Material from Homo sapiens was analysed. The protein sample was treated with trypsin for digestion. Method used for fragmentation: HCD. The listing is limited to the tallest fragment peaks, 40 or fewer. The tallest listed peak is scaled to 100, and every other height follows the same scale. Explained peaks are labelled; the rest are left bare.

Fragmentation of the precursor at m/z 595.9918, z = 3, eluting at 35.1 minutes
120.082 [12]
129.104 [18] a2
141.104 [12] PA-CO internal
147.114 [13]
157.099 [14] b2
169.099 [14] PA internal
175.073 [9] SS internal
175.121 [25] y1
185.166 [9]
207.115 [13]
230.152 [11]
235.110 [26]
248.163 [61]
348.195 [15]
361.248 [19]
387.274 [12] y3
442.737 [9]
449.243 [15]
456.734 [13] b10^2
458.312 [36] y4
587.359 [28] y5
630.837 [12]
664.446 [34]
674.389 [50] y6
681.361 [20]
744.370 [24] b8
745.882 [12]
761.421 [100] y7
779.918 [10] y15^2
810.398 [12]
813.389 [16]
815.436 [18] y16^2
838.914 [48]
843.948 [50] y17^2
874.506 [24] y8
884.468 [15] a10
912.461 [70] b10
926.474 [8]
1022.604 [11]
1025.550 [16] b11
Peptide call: VGATDRGSPALSSEALVR 0.99
Formula: C74H128N24O27
Precursor error: +8.7 ppm
Intensity explained: 60%
Backbone bonds with an ion: 11 of 17
Order taken from the database: T4-S8, P9-A10, L16-V17